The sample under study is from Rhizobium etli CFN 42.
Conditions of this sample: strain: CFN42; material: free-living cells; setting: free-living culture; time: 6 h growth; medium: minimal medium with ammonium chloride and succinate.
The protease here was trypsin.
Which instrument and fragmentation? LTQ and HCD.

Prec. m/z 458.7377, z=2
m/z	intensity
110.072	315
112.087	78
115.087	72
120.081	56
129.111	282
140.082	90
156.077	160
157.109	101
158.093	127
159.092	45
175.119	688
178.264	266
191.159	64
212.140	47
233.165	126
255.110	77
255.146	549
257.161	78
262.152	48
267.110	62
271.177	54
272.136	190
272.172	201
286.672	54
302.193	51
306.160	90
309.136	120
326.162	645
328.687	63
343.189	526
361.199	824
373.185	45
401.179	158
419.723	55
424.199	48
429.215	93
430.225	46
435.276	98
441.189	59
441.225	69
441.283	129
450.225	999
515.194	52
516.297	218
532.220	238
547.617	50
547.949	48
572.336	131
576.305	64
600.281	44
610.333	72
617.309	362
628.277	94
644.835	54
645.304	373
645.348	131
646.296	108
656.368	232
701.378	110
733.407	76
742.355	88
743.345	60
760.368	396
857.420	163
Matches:
- RDEMIPR (99%)
Mods: none
Calculated mass: 915.4596 Da
Precursor error: +1.3 ppm
Matched intensity: 46%
Bond coverage: 6 of 6
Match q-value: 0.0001
Observed mass: 915.461 Da
Order not fixed by the main ion series: none
Ions assigned: 112.09 = imm. R-NH3; 157.11 = y1-H2O; 158.09 = y1-NH3; 175.12 = y1; 255.11 = b2-NH3; 255.15 = y2-NH3; 272.14 = b2; 272.17 = y2; 373.19 = a3; 401.18 = b3; 450.23 = parent-NH3(2+); 515.19 = b4-NH3; 516.30 = y4; 532.22 = b4; 617.31 = a5; 628.28 = b5-NH3; 645.30 = b5; 742.36 = b6; 743.35 = y6-NH3; 760.37 = y6